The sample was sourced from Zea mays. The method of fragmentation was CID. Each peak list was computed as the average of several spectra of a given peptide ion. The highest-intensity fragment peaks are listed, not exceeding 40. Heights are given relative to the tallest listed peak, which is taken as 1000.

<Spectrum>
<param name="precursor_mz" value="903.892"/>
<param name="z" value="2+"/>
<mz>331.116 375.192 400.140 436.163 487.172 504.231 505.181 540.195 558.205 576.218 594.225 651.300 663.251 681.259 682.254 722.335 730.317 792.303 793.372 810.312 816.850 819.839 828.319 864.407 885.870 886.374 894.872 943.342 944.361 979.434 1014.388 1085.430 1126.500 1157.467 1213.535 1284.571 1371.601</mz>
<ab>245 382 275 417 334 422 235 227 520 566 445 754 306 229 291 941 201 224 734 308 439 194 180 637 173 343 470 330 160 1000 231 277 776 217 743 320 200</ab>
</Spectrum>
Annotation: y3 +AER 375.192, y4 +E 504.231, y5 +F 651.300, y6 +A 722.335, y7 +A 793.372, y8 +A 864.407, y9 +D 979.434, y10 +F 1126.500, y11 +S 1213.535, y12 +A 1284.571, y13 +S 1371.601, y16(2+) +SSS 816.850, b5 436.163, b7 +SA 594.225, b8 +S 681.259, b9 +F 828.319, b10 +D 943.342, b11 +A 1014.388, b12 +A 1085.430, b4-H2O 331.116, b6-H2O 505.181, b7-H2O 576.218, b8-H2O 663.251, b9-H2O 810.312, p-H2O(2+) 894.872, b10+i 944.361
Possible peptides:
- SSSSSSASFDAAAFEAER: 99%
Modifications: none
Theoretical neutral mass: 1805.7704 Da
Bonds covered: 12 of 17